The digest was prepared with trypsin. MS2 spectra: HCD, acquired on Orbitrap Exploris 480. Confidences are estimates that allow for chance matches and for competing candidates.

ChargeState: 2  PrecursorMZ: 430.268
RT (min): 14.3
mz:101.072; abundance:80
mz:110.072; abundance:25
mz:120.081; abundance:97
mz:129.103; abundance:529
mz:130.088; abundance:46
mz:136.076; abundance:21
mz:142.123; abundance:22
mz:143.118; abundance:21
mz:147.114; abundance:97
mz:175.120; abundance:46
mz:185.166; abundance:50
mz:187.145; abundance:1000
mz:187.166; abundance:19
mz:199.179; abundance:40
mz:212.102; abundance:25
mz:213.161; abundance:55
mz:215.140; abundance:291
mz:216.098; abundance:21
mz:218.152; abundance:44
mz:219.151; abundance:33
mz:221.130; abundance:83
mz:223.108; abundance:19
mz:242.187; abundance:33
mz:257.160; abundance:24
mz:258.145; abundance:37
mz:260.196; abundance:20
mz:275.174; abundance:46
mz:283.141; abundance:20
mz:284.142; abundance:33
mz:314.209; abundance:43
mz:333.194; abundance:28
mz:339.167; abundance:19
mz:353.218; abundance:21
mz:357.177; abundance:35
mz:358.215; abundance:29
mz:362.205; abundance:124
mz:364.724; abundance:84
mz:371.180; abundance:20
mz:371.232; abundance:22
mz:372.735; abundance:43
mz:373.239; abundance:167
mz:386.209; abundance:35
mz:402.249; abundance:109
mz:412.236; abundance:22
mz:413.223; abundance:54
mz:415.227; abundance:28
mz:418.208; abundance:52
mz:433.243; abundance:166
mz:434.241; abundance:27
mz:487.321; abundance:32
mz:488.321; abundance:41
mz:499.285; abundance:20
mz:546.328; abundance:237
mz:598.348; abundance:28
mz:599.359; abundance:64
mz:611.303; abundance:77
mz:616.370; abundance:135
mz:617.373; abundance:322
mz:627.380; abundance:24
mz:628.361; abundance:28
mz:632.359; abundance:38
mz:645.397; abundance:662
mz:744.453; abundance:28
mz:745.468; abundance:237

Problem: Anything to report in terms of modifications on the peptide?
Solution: No modification to report.

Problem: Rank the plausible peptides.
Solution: TIVLASQK
Reliability: 99%

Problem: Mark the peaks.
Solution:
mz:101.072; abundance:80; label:imm Q
mz:110.072; abundance:25; label:none
mz:120.081; abundance:97; label:none
mz:129.103; abundance:529; label:y(1)-H2O
mz:130.088; abundance:46; label:y(1)-NH3
mz:136.076; abundance:21; label:none
mz:142.123; abundance:22; label:none
mz:143.118; abundance:21; label:none
mz:147.114; abundance:97; label:y(1)
mz:175.120; abundance:46; label:none
mz:185.166; abundance:50; label:internal-IV-CO
mz:187.145; abundance:1000; label:a(2)
mz:187.166; abundance:19; label:none
mz:199.179; abundance:40; label:none
mz:212.102; abundance:25; label:none
mz:213.161; abundance:55; label:internal-IV
mz:215.140; abundance:291; label:b(2)
mz:216.098; abundance:21; label:internal-SQ
mz:218.152; abundance:44; label:none
mz:219.151; abundance:33; label:none
mz:221.130; abundance:83; label:none
mz:223.108; abundance:19; label:none
mz:242.187; abundance:33; label:none
mz:257.160; abundance:24; label:y(2)-H2O
mz:258.145; abundance:37; label:y(2)-NH3
mz:260.196; abundance:20; label:none
mz:275.174; abundance:46; label:y(2)
mz:283.141; abundance:20; label:none
mz:284.142; abundance:33; label:none
mz:314.209; abundance:43; label:b(3)
mz:333.194; abundance:28; label:none
mz:339.167; abundance:19; label:none
mz:353.218; abundance:21; label:none
mz:357.177; abundance:35; label:none
mz:358.215; abundance:29; label:none
mz:362.205; abundance:124; label:y(3)
mz:364.724; abundance:84; label:none
mz:371.180; abundance:20; label:none
mz:371.232; abundance:22; label:y(7)-NH3²⁺
mz:372.735; abundance:43; label:none
mz:373.239; abundance:167; label:none
mz:386.209; abundance:35; label:none
mz:402.249; abundance:109; label:none
mz:412.236; abundance:22; label:none
mz:413.223; abundance:54; label:none
mz:415.227; abundance:28; label:none
mz:418.208; abundance:52; label:none
mz:433.243; abundance:166; label:y(4)
mz:434.241; abundance:27; label:none
mz:487.321; abundance:32; label:none
mz:488.321; abundance:41; label:none
mz:499.285; abundance:20; label:none
mz:546.328; abundance:237; label:y(5)
mz:598.348; abundance:28; label:none
mz:599.359; abundance:64; label:none
mz:611.303; abundance:77; label:none
mz:616.370; abundance:135; label:none
mz:617.373; abundance:322; label:none
mz:627.380; abundance:24; label:y(6)-H2O
mz:628.361; abundance:28; label:none
mz:632.359; abundance:38; label:none
mz:645.397; abundance:662; label:y(6)
mz:744.453; abundance:28; label:none
mz:745.468; abundance:237; label:none

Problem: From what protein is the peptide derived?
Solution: Chromosome partitioning protein ParA (C3Y92_02320, A0A4P6HM31, Solidesulfovibrio carbinolicus), residues 3 to 10.

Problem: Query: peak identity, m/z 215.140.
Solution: m/z 215.140 represents b(2), namely the first 2 residues (TI), charge 1+.